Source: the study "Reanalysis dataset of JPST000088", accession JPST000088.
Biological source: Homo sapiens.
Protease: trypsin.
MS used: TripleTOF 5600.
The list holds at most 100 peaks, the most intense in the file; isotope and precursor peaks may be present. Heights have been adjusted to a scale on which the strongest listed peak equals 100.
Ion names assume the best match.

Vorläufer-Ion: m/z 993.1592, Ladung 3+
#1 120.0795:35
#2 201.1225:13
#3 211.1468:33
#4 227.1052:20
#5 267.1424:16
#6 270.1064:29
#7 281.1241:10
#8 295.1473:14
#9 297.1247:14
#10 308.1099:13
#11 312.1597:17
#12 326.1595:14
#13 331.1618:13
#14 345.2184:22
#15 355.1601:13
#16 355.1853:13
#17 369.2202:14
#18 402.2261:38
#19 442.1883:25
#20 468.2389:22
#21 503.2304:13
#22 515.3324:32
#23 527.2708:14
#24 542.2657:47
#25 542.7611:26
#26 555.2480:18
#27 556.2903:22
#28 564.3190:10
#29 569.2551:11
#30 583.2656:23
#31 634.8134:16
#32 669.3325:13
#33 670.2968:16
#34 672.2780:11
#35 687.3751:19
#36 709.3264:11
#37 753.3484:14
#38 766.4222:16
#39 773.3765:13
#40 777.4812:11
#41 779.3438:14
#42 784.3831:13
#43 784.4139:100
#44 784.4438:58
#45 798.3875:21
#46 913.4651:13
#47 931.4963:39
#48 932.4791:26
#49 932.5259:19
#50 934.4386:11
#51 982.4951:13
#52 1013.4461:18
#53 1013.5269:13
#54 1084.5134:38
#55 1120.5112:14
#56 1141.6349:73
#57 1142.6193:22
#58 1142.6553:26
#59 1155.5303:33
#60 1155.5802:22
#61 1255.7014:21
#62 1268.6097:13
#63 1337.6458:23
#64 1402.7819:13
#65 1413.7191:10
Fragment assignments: y3 = 345.2184; y7 = 687.3751; y8 = 784.4139; y9 = 931.4963; y11 = 1141.6349; b4 = 442.1883; b6 = 670.2968; b10 = 1013.4461; b12 = 1155.5303; b13 = 1268.6097; y8-H2O = 766.4222; y9-H2O = 913.4651; PGD internal = 270.1064; PQE internal = 355.1601; immonium F = 120.0795
Rank 1: SPQELDQGTGAALC(cam)FFNPLFPGDLGPTK - fairly confident, 90%
Modifications: carbamidomethylation on C14 | Bonds covered: 10 of 27 | Source protein: Ras and Rab interactor 1 (RIN1, Q13671) | Stretches of unproven order: S1-E4, L5-D6, Q7-G10, C14-N17, P18-L19, G22-G25, P26-K28